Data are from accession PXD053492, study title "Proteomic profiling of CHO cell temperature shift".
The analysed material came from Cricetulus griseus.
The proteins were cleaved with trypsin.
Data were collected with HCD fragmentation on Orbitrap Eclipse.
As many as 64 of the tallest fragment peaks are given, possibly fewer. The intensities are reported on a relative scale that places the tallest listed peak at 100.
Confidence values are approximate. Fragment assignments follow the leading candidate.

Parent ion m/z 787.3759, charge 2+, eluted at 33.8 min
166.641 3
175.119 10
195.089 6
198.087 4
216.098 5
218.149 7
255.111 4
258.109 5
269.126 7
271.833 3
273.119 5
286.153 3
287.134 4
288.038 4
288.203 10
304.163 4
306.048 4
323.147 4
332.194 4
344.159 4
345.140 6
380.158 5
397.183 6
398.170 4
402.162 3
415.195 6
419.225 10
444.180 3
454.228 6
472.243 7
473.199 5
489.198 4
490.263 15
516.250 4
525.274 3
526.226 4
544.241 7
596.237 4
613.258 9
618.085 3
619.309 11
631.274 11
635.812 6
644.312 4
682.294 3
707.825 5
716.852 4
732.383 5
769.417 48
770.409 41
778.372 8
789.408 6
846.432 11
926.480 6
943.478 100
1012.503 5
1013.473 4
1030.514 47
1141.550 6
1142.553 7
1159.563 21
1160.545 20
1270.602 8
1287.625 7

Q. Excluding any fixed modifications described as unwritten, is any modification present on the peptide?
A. No, none.

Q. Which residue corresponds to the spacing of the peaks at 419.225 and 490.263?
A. Here the gap is 71.038, a match for alanine (A) with its residue mass of 71.037.

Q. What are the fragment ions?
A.
int SQ-H2O: 198.087
int SQ: 216.098
y2: 218.149
int GSQ-H2O: 255.111
int QE: 258.109
b4-H2O: 269.126
int GSQ: 273.119
b4: 287.134
y3: 332.194
int AGSQ: 344.159
int SQE: 345.140
b5-H2O: 397.183
b5-NH3: 398.170
int GSQE: 402.162
b5: 415.195
y4: 419.225
int PGGLE: 454.228
y10²⁺: 472.243
y5: 490.263
b6-H2O: 526.226
b6: 544.241
b7-H2O: 613.258
y6: 619.309
b7: 631.274
y13-NH3²⁺: 635.812
y13²⁺: 644.312
y15-NH3²⁺: 707.825
y7: 732.383
precursor-H2O²⁺: 778.372
y8: 789.408
y9: 846.432
y10: 943.478
y11-H2O: 1012.503
y11-NH3: 1013.473
y11: 1030.514
y12-H2O: 1141.550
y12-NH3: 1142.553
y12: 1159.563
y13-NH3: 1270.602
y13: 1287.625

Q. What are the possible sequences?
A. AAGSQESPGGLEASNAK (prob. 0.99)

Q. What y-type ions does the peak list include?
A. y2, y3, y4, y5, y6, y7, y8, y9, y10, y11, y12 and y13.

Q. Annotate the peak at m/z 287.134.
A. That's b4 at m/z 287.134, in other words the first 4 residues (AAGS), charge 1+.